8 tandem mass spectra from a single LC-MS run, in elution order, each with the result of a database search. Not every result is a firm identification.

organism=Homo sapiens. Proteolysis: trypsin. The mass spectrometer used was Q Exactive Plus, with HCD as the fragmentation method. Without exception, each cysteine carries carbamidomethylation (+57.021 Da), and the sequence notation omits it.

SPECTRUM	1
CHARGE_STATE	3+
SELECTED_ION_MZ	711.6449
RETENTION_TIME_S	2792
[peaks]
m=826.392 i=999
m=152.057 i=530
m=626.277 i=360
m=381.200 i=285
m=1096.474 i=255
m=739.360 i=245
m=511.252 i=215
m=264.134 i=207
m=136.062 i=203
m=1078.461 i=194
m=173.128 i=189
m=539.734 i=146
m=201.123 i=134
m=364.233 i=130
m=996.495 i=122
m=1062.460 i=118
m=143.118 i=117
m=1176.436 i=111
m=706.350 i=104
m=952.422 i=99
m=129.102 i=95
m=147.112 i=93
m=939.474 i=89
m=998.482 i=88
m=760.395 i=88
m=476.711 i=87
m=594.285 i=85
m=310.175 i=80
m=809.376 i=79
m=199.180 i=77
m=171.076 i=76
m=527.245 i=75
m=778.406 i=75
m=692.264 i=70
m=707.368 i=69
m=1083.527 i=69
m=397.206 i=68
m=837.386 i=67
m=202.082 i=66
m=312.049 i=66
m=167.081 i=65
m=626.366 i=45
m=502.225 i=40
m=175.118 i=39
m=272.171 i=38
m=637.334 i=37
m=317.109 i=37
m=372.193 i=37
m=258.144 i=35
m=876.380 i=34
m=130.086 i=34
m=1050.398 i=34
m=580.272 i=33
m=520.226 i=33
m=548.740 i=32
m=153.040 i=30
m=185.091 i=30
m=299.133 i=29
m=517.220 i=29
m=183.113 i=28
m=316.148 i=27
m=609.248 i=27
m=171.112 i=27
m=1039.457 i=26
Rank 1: IIHGSES[Phospho]MDSGISLDNSYK [90%]; or IIHGS[Phospho]ESMDSGISLDNSYK [10%]
The peaks do not settle the modification site.
Calculated monoisotopic mass: 2131.9133 Da
Explained intensity: 59%
Precursor neutral mass: 2131.913 Da
Stretches of unproven order: I1-H3, G4-E6, S7-D9
Peak annotations (first sequence):
129.102 → y1-H2O
130.086 → y1-NH3
143.118 → int(GI-CO)
147.112 → y1
171.112 → int(GI)
173.128 → int(IS-CO)
183.113 → int(IS-H2O)
199.180 → a2
201.123 → int(IS)
202.082 → int(NS)
258.144 → int(SGI)
310.175 → y2
316.148 → int(SLD)
317.109 → int(DNS)
364.233 → b3
397.206 → y3
476.711 → b9-H3PO4++
511.252 → y4
520.226 → b10-H3PO4++
548.740 → b11-H3PO4++
609.248 → y5-NH3
626.277 → y5
637.334 → b6
706.350 → b7-H3PO4
739.360 → y6
826.392 → y7
837.386 → b8-H3PO4
939.474 → y8
952.422 → b9-H3PO4
996.495 → y9
1039.457 → b10-H3PO4
1050.398 → b9
1083.527 → y10
1096.474 → b11-H3PO4
1176.436 → b11-H2O

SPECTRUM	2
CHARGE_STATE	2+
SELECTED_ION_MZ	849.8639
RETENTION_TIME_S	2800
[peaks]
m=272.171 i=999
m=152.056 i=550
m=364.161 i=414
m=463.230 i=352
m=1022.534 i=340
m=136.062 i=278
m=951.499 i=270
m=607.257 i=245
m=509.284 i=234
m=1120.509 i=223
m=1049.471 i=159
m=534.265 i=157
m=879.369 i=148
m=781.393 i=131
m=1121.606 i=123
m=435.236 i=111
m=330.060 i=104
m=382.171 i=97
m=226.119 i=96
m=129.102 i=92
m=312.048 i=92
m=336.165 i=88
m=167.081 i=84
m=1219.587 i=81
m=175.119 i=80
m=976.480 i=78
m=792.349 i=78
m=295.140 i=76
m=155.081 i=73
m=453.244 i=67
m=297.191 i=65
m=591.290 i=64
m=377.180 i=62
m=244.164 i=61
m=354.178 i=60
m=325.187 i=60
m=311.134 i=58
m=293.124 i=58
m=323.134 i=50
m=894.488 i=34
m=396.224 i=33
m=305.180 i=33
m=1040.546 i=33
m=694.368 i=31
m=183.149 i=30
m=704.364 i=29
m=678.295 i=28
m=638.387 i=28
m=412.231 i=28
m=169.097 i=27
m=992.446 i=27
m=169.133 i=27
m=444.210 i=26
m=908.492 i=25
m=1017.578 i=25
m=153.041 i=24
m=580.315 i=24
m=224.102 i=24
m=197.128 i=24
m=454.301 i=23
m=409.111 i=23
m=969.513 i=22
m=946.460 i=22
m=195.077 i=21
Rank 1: SS[Phospho]PGAVAGLSNAPGT[Phospho]PR [75%]; or S[Phospho]SPGAVAGLSNAPGT[Phospho]PR [20%]
The peaks do not settle the modification site.
Precursor neutral mass: 1697.713 Da
Peak annotations (first sequence):
155.081 → int(PG)
169.097 → int(AP)
175.119 → y1
226.119 → int(PGA)
272.171 → y2
311.134 → b4-H3PO4
325.187 → int(PGAV)
382.171 → b5-H3PO4
396.224 → int(PGAVA)
409.111 → b4
412.231 → y4-H3PO4
453.244 → int(PGAVAG)
509.284 → y5-H3PO4
580.315 → y6-H3PO4
607.257 → y5
678.295 → y6
694.368 → y7-H3PO4
781.393 → y8-H3PO4
879.369 → y8
951.499 → y10-H3PO4
992.446 → y9
1022.534 → y11-H3PO4
1049.471 → y10
1120.509 → y11
1121.606 → y12-H3PO4
1219.587 → y12

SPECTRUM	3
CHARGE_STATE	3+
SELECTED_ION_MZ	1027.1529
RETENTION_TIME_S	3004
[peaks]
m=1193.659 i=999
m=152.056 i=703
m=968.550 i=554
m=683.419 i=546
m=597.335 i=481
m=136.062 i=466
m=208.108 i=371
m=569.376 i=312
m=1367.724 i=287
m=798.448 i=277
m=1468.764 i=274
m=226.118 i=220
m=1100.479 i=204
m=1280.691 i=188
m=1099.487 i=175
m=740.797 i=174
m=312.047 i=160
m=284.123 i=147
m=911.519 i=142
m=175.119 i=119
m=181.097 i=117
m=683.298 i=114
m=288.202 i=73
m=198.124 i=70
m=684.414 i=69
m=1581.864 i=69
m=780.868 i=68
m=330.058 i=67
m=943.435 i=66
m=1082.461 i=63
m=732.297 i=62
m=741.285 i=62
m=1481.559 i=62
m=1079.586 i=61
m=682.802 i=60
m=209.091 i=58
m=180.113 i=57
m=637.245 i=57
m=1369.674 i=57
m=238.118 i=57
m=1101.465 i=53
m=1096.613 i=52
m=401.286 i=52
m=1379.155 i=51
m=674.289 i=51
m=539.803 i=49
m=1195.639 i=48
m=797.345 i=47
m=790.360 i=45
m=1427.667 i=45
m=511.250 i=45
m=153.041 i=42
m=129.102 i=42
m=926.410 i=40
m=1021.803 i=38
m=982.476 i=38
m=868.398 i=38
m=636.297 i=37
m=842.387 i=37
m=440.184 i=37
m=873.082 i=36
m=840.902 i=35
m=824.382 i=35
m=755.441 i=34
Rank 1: QPPGTQQSHSS[Phospho]PGEITSSPQGLDNPALLR [45%]; or QPPGTQQSHS[Phospho]SPGEITSSPQGLDNPALLR [20%]; or QPPGT[Phospho]QQSHSSPGEITSSPQGLDNPALLR [20%]; or QPPGTQQS[Phospho]HSSPGEITSSPQGLDNPALLR [15%]
The peaks do not settle the modification site.
Precursor neutral mass: 3078.437 Da
Peak annotations (first sequence):
175.119 → y1
198.124 → a2
208.108 → b2-H2O
209.091 → b2-NH3
226.118 → b2
284.123 → int(PGE)
288.202 → y2
401.286 → y3
440.184 → int(QSHS)
511.250 → int(PQGLD)
539.803 → y10-H2O++
569.376 → y5
597.335 → y11++
636.297 → b13-H3PO4++
683.419 → y6
740.797 → b14-H2O++
741.285 → b14-NH3++
798.448 → y7
824.382 → b8
943.435 → b9-H2O
968.550 → y9
1079.586 → y10-NH3
1096.613 → y10
1193.659 → y11
1280.691 → y12
1367.724 → y13
1427.667 → y27++
1468.764 → y14
1481.559 → b14-NH3
1581.864 → y15

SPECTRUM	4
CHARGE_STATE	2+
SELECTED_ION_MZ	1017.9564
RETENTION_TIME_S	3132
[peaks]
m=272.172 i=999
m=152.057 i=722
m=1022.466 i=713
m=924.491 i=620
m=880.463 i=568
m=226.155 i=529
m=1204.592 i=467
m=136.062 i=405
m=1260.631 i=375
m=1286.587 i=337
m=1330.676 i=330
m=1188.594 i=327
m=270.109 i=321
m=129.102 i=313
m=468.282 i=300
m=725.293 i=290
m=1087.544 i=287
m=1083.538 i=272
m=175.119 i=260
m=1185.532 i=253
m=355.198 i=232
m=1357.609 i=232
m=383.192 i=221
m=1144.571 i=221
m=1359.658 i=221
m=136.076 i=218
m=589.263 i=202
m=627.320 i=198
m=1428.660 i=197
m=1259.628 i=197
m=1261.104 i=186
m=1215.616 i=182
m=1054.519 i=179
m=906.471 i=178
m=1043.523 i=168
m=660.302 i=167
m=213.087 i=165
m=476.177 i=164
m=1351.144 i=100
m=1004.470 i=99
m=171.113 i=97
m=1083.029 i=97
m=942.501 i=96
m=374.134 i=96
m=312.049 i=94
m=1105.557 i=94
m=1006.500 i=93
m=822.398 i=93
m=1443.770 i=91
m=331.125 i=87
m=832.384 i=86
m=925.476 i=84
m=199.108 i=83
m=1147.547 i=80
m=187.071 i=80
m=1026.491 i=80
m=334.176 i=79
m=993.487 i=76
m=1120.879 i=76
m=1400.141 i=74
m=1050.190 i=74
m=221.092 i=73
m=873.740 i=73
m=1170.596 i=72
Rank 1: GSEGYLAATYPTVGQTS[Phospho]PR [85%]
Calculated monoisotopic mass: 2033.9096 Da
Explained intensity: 48%
Precursor neutral mass: 2033.898 Da
Stretches of unproven order: G1-G4, Y5-L6, P11-V13, G14-S17
Peak annotations:
136.076 → Y immonium
171.113 → int(PT-CO)
175.119 → y1
187.071 → int(EG)
199.108 → int(PT)
221.092 → int(GY)
272.172 → y2
331.125 → b4
334.176 → int(GYL)
355.198 → int(PTVG)
476.177 → b5-H2O
589.263 → b6-H2O
627.320 → y6-H3PO4
660.302 → b7-H2O
725.293 → y6
832.384 → b9-H2O
924.491 → y9-H3PO4
1004.470 → y9-H2O
1022.466 → y9
1087.544 → y10-H3PO4
1185.532 → y10
1188.594 → y11-H3PO4
1259.628 → y12-H3PO4
1286.587 → y11
1330.676 → y13-H3PO4
1357.609 → y12
1428.660 → y13
1443.770 → y14-H3PO4

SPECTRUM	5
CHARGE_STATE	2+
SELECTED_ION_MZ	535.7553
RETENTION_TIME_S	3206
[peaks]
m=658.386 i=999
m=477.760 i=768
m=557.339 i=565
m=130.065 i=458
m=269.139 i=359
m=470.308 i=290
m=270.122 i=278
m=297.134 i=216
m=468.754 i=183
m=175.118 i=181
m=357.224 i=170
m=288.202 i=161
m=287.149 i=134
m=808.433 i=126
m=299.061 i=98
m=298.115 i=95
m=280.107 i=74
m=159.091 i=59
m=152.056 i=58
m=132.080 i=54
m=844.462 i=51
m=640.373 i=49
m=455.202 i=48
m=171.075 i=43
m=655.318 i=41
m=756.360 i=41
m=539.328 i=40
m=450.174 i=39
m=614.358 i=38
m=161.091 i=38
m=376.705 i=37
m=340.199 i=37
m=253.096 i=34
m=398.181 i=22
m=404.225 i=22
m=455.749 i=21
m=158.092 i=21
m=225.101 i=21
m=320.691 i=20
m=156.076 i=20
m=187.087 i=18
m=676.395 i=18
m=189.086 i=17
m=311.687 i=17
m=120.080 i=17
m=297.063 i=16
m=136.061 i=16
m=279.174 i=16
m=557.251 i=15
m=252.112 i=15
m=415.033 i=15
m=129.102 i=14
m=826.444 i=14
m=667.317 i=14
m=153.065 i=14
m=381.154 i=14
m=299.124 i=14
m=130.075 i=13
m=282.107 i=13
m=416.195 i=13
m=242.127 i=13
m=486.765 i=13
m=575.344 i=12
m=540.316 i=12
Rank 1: QWTSLS[Phospho]LR [99%]
Calculated monoisotopic mass: 1069.4958 Da
Explained intensity: 51%
Precursor neutral mass: 1069.496 Da
Stretches of unproven order: Q1-W2, S4-L5
Peak annotations:
158.092 → y1-NH3
159.091 → W immonium
161.091 → int(TS-CO)
171.075 → int(TS-H2O)
175.118 → y1
189.086 → int(TS)
279.174 → y5-H3PO4++
287.149 → a2
288.202 → y2
297.134 → b2-H2O
298.115 → b2-NH3
357.224 → y3-H3PO4
398.181 → b3-H2O
416.195 → b3
455.202 → y3
470.308 → y4-H3PO4
486.765 → prec-H3PO4++
557.339 → y5-H3PO4
655.318 → y5
658.386 → y6-H3PO4
756.360 → y6
844.462 → y7-H3PO4

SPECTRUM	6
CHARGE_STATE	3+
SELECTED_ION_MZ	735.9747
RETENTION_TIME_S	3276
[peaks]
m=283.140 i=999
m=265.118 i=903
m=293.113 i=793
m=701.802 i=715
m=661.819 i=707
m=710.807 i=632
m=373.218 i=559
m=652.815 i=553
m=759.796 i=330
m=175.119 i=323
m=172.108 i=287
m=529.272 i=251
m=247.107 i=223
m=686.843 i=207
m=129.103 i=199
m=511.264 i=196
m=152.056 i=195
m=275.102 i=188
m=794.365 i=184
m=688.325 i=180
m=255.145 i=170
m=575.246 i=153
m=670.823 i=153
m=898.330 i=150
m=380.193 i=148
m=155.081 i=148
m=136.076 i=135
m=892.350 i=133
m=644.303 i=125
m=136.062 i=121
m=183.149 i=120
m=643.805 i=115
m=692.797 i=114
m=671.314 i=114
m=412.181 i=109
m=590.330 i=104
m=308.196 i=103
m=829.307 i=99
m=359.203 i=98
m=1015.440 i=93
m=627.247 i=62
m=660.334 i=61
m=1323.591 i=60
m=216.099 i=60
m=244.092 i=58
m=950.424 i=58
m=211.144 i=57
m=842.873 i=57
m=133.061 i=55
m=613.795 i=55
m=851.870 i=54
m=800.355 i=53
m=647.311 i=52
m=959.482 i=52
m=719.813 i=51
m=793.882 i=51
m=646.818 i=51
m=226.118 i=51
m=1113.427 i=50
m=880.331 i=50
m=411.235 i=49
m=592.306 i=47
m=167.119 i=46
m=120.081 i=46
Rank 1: EYIPGQPPLSQS[Phospho]SDSS[Phospho]PTR [70%]; or EYIPGQPPLSQS[Phospho]SDS[Phospho]SPTR [20%]
The peaks do not settle the modification site.
Precursor neutral mass: 2204.902 Da
Peak annotations (first sequence):
136.076 → Y immonium
155.081 → int(PG)
175.119 → y1
183.149 → int(IP-CO)
211.144 → int(IP)
216.099 → int(SQ)
226.118 → int(QP)
265.118 → a2
275.102 → b2-H2O
283.140 → int(PGQ)
293.113 → b2
308.196 → int(PPL)
373.218 → y3
380.193 → int(PGQP)
529.272 → y5-H3PO4
590.330 → int(PGQPPL)
627.247 → y5
644.303 → y6-H3PO4
660.334 → a6
688.325 → b6
710.807 → y13-H3PO4++
759.796 → y13++
829.307 → y7
851.870 → y16-H3PO4++
892.350 → y16-NH3++
898.330 → y8-H3PO4
1113.427 → y10-H3PO4

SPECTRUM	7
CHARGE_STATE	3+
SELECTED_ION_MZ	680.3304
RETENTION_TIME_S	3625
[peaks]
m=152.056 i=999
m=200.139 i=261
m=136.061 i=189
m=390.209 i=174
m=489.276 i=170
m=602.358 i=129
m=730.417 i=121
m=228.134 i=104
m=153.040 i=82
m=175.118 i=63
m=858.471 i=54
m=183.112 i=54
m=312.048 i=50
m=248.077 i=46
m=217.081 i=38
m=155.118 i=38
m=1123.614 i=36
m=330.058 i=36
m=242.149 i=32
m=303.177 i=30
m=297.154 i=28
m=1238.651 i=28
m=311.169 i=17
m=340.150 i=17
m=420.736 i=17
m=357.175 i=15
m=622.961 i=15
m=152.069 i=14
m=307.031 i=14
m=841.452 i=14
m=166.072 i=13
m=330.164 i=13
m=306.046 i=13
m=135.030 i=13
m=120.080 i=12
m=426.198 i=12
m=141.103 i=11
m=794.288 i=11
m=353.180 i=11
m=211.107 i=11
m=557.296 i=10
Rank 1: NLSELQDTS[Phospho]LQQLVSQR [55%]; or NLSELQDT[Phospho]SLQQLVSQR [35%]; or NLS[Phospho]ELQDTSLQQLVSQR [10%]
The peaks do not settle the modification site.
Precursor neutral mass: 2037.969 Da
Peak annotations (first sequence):
175.118 → y1
200.139 → a2
211.107 → b2-NH3
228.134 → b2
297.154 → b3-H2O
303.177 → y2
330.164 → int(LSE)
357.175 → int(LQD)
390.209 → y3
420.736 → y7-H2O++
426.198 → b4-H2O
489.276 → y4
557.296 → b5
602.358 → y5
730.417 → y6
841.452 → y7-NH3
858.471 → y7

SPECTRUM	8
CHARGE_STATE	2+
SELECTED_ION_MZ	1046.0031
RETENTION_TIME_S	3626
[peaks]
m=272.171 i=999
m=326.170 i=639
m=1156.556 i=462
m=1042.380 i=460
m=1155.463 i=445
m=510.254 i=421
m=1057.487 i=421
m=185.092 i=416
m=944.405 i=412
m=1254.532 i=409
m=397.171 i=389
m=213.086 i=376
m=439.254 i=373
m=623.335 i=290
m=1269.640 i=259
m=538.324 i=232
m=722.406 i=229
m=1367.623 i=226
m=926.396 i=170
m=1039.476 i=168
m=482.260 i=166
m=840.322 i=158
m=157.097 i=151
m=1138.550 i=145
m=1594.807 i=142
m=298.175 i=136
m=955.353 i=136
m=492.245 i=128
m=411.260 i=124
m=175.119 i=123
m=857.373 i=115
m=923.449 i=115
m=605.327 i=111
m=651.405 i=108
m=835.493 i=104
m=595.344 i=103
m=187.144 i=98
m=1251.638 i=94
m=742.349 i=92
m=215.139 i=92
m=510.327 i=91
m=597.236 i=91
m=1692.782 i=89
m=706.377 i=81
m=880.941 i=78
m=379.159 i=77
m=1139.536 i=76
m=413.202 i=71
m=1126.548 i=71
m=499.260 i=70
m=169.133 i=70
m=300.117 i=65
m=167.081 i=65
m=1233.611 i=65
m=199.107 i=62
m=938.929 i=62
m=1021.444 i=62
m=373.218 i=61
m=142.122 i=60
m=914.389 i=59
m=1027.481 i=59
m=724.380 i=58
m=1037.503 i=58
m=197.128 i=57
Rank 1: LTPSPDIIVLSDNEASS[Phospho]PR [95%]; or LTPSPDIIVLSDNEAS[Phospho]SPR [5%]
The peaks do not settle the modification site.
Calculated monoisotopic mass: 2089.9933 Da
Explained intensity: 77%
Precursor neutral mass: 2089.992 Da
Stretches of unproven order: L1-T2, P3-S4, P5-I7, N13-E14, A15-S17
Peak annotations (first sequence):
157.097 → int(PS-CO)
167.081 → int(PS-H2O)
175.119 → y1
185.092 → int(PS)
187.144 → a2
197.128 → b2-H2O
199.107 → int(TP)
213.086 → int(PD)
215.139 → b2
272.171 → y2
300.117 → int(SPD)
326.170 → int(PDI)
397.171 → int(PSPD)
413.202 → int(SPDI)
439.254 → int(PDII)
499.260 → y5-H3PO4
510.254 → int(PSPDI)
538.324 → int(PDIIV)
597.236 → y5
623.335 → int(PSPDII)
651.405 → int(PDIIVL)
706.377 → b7-H2O
724.380 → b7
742.349 → y7-H3PO4
840.322 → y7
857.373 → y8-H3PO4
938.929 → y17++
944.405 → y9-H3PO4
955.353 → y8
1042.380 → y9
1057.487 → y10-H3PO4
1155.463 → y10
1156.556 → y11-H3PO4
1254.532 → y11
1269.640 → y12-H3PO4
1367.623 → y12
1594.807 → y15-H3PO4
1692.782 → y15